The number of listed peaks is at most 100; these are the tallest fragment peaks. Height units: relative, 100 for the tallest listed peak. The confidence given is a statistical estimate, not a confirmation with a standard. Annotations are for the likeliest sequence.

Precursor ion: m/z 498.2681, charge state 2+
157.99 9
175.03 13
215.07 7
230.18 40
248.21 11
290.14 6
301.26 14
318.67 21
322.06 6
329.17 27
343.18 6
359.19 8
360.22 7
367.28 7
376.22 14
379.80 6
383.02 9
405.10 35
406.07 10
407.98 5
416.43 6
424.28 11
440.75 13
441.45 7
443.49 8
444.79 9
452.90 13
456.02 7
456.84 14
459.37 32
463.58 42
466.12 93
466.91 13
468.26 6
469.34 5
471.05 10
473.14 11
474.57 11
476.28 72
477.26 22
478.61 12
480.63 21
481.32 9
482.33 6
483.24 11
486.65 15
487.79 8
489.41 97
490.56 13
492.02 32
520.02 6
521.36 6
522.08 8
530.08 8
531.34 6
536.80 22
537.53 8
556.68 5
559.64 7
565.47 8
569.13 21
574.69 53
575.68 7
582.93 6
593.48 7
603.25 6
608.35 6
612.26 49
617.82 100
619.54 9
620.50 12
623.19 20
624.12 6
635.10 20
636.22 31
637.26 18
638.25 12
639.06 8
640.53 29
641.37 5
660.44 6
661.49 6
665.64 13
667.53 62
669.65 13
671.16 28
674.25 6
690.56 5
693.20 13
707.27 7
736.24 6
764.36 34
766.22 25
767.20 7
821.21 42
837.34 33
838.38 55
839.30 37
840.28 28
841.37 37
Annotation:
y1 +R	175.03
b1 +[+229.1629]-V	329.17
b2 +F	476.28
b3 +C[+57.0215]	636.22
b5 +GA	764.36
y2-17	215.07
y4-17	343.18
a1	301.26
a3	608.35
p-18^2+	489.41
b2 isotope	477.26
Rank 1: [+229.1629]-VFC[+57.0215]GAGR
How sure: confident
Elemental formula: C40[13C]4H71N12[15N]O11S
Theoretical neutral mass: 994.5221 Da
Mass error: -0.5 ppm
Bonds covered: 5 of 6
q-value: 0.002
Taxon: Homo sapiens
Order not fixed by the main ion series: G4-A5

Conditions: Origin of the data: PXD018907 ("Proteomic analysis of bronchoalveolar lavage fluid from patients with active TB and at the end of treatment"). The sample under study is from Homo sapiens. The digestion used trypsin. MS2 spectra: CID, acquired on Orbitrap Fusion Lumos. Fragment tolerance: 0.5 m/z.